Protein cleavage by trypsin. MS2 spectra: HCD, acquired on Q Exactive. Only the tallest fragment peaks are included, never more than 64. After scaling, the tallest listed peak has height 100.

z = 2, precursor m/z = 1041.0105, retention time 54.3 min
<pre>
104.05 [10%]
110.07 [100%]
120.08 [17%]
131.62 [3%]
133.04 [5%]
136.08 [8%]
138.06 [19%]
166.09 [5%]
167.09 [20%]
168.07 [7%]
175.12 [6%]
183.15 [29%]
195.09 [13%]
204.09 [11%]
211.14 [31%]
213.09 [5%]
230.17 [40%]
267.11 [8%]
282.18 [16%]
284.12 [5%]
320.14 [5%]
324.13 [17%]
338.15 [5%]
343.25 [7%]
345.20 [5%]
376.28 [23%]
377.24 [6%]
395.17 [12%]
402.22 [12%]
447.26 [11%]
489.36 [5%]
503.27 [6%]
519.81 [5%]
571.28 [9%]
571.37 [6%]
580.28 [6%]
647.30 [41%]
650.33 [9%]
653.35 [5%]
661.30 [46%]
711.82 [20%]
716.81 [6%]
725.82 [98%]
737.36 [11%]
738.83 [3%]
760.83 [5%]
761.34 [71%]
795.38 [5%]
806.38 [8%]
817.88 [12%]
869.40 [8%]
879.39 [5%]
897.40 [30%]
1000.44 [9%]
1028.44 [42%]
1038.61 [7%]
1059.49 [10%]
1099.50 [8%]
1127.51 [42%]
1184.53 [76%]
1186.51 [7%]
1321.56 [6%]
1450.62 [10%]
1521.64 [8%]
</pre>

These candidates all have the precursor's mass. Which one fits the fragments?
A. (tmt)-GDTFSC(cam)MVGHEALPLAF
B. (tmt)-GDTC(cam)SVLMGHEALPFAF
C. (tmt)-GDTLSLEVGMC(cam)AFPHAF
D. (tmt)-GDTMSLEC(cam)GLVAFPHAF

A; (tmt)-GDTFSC(cam)MVGHEALPLAF.

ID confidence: almost certain, 99%
Annotated peaks: 166.09 is y1; 447.26 is y4; 402.22 is b2; 503.27 is b3; 650.33 is b4; 737.36 is b5; 897.40 is b6; 1028.44 is b7; 1127.51 is b8; 1184.53 is b9; 661.30 is b10++; 1450.62 is b11; 725.82 is b11++; 761.34 is b12++; 817.88 is b13++; 879.39 is b6-H2O; 716.81 is b11-H2O++; 869.40 is a6; 1000.44 is a7; 167.09 is GH-CO internal; 183.15 is LP-CO internal; 195.09 is GH internal; 211.14 is LP internal; 267.11 is HE internal; 282.18 is ALP internal; 320.14 is HEA-H2O internal; 324.13 is GHE internal; 338.15 is HEA internal; 395.17 is GHEA internal; 104.05 is imm. M; 110.07 is imm. H; 120.08 is imm. F; 133.04 is imm. C(cam); 230.17 is whole tag